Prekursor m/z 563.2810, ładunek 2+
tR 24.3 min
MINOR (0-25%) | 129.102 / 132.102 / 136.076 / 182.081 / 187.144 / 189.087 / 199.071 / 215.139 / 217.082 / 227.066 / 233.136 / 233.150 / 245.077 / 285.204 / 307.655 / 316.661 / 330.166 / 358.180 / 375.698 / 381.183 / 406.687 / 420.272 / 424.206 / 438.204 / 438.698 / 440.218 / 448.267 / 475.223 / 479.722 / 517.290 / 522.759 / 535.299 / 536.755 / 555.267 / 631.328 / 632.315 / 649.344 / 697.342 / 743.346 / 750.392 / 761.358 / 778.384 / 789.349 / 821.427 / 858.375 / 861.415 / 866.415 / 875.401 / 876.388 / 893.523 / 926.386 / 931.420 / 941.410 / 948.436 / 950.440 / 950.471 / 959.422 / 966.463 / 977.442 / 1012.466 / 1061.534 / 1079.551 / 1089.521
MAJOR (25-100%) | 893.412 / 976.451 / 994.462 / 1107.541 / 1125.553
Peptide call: RKYSNEDTL, probability 99%
Elemental formula: C47H76N14O18 | Calculated monoisotopic mass: 1124.5462 Da | Cleavages seen: 7 of 8 | Species: Homo sapiens | Measured neutral mass: 1124.547 Da
Peaks accounted for: 132.10 is y1 | 136.08 is immonium Y | 189.09 is internal DT-CO | 199.07 is internal DT-H2O | 215.14 is y2-H2O | 217.08 is internal DT | 227.07 is internal ED-H2O | 233.15 is y2 | 245.08 is internal ED | 285.20 is b2 | 316.66 is b5-NH3 2+ | 330.17 is y3-H2O | 381.18 is b6-NH3 2+ | 420.27 is a3 | 438.20 is b7-H2O 2+ | 438.70 is b7-NH3 2+ | 448.27 is b3 | 517.29 is b4-H2O | 535.30 is b4 | 631.33 is b5-H2O | 632.32 is b5-NH3 | 649.34 is b5 | 750.39 is a6 | 761.36 is b6-NH3 | 778.38 is b6 | 875.40 is b7-H2O | 876.39 is b7-NH3 | 893.41 is b7 | 966.46 is a8 | 976.45 is b8-H2O | 977.44 is b8-NH3 | 994.46 is b8 | 1125.55 is precursor

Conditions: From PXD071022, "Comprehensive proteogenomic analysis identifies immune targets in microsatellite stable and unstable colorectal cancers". Sample source (organism): Homo sapiens. Sample conditions: material: primary tumor tissue (colon); clinical group: colorectal adenocarcinoma; extract: HLA class I peptides (W6/32 immunoprecipitation). Sample preparation did not include digestion with a protease. Acquisition instrument: Orbitrap Ascend.